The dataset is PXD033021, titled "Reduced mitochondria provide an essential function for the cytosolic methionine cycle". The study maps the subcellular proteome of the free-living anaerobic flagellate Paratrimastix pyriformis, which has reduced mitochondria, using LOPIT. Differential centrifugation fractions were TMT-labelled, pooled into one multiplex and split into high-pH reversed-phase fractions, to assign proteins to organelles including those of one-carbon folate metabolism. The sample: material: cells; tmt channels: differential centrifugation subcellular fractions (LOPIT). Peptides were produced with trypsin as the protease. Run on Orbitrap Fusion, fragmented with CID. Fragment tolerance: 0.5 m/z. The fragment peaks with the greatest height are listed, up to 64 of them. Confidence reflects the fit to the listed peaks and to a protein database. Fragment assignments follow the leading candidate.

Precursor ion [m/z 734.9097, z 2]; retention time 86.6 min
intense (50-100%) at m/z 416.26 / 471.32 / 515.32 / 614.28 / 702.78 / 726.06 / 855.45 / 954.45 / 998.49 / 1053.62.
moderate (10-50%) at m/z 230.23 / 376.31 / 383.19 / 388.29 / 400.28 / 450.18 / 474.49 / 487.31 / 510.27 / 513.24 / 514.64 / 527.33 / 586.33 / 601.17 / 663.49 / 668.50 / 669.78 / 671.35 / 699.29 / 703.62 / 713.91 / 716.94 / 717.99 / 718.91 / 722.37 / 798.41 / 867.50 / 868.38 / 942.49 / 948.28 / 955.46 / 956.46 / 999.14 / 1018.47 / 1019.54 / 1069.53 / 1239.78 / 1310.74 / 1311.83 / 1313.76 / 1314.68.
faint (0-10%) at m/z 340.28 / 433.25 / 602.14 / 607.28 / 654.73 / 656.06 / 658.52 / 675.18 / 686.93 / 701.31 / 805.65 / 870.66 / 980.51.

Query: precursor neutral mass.
1467.805 Da [(m/z − 1.00728) × 2].

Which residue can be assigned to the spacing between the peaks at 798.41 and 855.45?
The match is glycine (G): gap 57.04, residue mass 57.02.

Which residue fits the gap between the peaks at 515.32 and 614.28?
Gap: 98.96 | Match: valine (V) | Residue mass: 99.07

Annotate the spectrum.
y3 +PQR (400.28), y4 +A (471.32), y6 +TE (701.31), y7 +P (798.41), y8 +G (855.45), y9 +V (954.45), y10 +V (1053.62), y10²⁺ (527.33), b1 +[TMT6plex]-W (416.26), b2 +V (515.32), b3 +V (614.28), b4 +G (671.35), b7 +PTE (998.49), b8 +A (1069.53), y3-NH3 (383.19), b7-H2O (980.51), a1 (388.29), a2 (487.31), a3 (586.33), p-H2O²⁺ (726.06), y9 13C (955.46)

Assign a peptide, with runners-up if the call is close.
[TMT6plex]-WVVGPTEAPQR
Chance of being right: 99%